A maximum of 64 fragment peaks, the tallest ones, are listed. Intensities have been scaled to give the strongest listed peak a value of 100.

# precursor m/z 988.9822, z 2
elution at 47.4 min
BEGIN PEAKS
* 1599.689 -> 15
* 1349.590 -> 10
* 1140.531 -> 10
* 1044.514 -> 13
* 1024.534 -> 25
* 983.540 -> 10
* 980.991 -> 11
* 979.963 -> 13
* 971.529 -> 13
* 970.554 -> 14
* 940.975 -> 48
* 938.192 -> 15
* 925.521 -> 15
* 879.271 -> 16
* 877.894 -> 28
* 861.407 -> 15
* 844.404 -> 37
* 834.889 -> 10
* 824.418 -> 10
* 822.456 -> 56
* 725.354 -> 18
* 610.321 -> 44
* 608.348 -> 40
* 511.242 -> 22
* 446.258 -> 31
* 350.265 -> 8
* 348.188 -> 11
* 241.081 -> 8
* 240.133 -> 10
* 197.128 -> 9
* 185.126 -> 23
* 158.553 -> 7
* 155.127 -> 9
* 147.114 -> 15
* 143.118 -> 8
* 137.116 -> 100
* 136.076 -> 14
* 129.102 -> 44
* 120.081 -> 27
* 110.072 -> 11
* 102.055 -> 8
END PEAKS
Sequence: K[+8.0142]AGLSEEDDSLVDVYYR[+10.0083] (90%)
Molecular formula: C73[13C]12H131N15[15N]6O32
Calculated mass: 1975.9494 Da
Share of listed intensity explained: 21%
Cleavages seen: 7 of 16
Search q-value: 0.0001
Peak annotations: 102.055: Imm-E | 136.076: Imm-Y | 185.126: y1 | 348.188: y2 | 610.321: y4 | 725.354: y5 | 824.418: y6 | 979.963: precursor-H2O++ | 1024.534: y8 | 1599.689: y13

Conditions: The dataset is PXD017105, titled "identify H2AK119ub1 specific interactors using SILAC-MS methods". The sample is from Homo sapiens. Sample conditions: strain: HEK293T; material: nuclear extract pull-down; extract: mononucleosome pull-down, in-gel digest; bait: H2AK119ub1 mononucleosome and unmodified H2A mononucleosome mixed. For digestion, trypsin was used. Data were collected with HCD fragmentation on Q Exactive.